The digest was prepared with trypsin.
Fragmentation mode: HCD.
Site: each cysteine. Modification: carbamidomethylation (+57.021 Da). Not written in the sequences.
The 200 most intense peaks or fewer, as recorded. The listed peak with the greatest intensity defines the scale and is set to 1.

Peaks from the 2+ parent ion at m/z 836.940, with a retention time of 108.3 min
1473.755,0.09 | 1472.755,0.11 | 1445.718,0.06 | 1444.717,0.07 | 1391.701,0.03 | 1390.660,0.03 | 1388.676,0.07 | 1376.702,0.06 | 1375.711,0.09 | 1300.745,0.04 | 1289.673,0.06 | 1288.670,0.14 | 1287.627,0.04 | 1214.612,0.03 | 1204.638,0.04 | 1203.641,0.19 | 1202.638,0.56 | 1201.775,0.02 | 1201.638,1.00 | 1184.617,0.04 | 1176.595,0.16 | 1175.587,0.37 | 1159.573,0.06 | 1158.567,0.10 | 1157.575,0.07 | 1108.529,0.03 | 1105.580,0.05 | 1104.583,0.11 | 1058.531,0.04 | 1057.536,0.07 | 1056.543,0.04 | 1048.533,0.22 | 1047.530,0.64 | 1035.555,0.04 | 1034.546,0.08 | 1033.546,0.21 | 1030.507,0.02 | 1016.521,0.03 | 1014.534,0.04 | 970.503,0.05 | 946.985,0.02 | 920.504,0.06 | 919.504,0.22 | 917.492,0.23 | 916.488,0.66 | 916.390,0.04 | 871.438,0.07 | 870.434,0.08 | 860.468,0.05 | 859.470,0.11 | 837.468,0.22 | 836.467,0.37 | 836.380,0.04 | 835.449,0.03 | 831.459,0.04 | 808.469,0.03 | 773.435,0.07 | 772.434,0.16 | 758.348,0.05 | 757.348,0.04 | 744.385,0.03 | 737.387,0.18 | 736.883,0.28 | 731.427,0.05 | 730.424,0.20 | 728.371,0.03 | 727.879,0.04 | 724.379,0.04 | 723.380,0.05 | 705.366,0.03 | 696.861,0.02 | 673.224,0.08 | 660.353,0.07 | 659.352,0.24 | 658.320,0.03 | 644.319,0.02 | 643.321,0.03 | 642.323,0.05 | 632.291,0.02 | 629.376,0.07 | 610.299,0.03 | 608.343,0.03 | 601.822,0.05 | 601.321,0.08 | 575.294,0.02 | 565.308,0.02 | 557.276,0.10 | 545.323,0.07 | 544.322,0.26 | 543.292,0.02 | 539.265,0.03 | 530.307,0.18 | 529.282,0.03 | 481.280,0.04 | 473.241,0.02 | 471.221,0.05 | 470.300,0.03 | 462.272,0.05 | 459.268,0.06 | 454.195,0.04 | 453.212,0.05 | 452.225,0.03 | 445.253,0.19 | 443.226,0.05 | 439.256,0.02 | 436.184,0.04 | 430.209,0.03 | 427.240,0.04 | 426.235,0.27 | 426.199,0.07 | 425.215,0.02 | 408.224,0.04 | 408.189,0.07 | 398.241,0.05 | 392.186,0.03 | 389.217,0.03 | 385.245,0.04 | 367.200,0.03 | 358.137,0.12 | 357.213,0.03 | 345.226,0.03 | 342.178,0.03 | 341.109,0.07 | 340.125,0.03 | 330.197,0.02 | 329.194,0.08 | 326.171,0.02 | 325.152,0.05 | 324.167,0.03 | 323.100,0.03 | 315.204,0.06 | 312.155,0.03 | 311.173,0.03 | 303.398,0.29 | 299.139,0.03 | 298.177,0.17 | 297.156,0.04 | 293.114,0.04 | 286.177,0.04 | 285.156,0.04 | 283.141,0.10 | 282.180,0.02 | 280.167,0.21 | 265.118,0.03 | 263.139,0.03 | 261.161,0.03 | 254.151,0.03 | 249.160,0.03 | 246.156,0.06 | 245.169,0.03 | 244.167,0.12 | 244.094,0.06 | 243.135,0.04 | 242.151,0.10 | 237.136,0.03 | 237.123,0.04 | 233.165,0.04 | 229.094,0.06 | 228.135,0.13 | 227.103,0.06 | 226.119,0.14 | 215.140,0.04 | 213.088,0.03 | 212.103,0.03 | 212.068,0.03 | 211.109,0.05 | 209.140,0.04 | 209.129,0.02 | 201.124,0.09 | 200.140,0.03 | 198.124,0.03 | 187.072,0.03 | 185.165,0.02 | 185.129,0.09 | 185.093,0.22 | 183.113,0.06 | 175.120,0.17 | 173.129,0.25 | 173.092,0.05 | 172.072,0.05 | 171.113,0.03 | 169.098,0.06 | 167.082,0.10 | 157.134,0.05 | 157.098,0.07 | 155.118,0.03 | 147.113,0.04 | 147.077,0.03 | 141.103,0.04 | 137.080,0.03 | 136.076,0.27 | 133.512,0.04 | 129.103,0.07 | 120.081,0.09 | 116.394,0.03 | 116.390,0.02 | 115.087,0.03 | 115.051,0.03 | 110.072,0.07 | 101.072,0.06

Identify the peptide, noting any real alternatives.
{"SIPSLQMGETVANVAR": "very high"}

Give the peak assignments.
175.120,y1
246.156,y2
345.226,y3
459.268,y4
530.307,y5
629.376,y6
730.424,y7
859.470,y8
916.488,y9
1047.530,y10
1175.587,y11
1288.670,y12
1375.711,y13
1472.755,y14
736.883,y14²⁺
201.124,b2
298.177,b3
1214.612,b12
1030.507,y10-NH3
1157.575,y11-H2O
1158.567,y11-NH3
727.879,y14-H2O²⁺
728.371,y14-NH3²⁺
183.113,b2-H2O
280.167,b3-H2O
367.200,b4-H2O
608.343,b6-H2O
173.129,a2
285.156,int(VAN)
426.235,int(PSLQ)
557.276,int(PSLQM)
101.072,imm(Q)
427.240,int(PSLQ) isotope
731.427,y7 isotope
737.387,y14²⁺ isotope
860.468,y8 isotope
917.492,y9 isotope
1048.533,y10 isotope
1159.573,y11-NH3 isotope
1176.595,y11 isotope
1289.673,y12 isotope
1473.755,y14 isotope

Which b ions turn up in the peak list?
b2, b3 and b12.